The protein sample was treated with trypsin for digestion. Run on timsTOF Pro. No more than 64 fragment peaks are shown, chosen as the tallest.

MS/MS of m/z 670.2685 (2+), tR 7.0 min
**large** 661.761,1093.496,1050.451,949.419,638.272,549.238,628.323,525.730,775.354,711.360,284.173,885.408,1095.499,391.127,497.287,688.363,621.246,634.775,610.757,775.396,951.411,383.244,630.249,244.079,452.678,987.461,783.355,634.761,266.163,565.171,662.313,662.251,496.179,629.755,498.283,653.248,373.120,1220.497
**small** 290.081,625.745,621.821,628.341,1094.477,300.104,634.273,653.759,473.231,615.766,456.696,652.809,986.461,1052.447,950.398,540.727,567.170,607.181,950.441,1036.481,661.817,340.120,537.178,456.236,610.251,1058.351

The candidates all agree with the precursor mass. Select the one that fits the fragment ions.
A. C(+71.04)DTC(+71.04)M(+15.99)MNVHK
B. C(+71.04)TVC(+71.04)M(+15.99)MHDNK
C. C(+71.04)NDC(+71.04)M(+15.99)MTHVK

Choice A, C(+71.04)DTC(+71.04)M(+15.99)MNVHK.

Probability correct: 90%
Other candidates: C(+71.04)DTC(+71.04)MM(+15.99)NVHK (confidence 10%)
Assigned peaks (best match):
y(2)	284.173
y(3)	383.244
y(4)	497.287
y(5)	628.323
y(6)	775.354
y(7)	949.419
y(8)	1050.451
y(8)++	525.730
b(2)	290.081
b(3)	391.127
b(4)	565.171
y(2)-H2O	266.163
y(6)-CH4SO	711.360
y(7)-CH4SO	885.408
b(3)-H2O	373.120
a(4)	537.178
precursor-CH4SO++	638.272
precursor-NH3++	661.761
int(C(+71.04)M(+15.99)MN)	567.170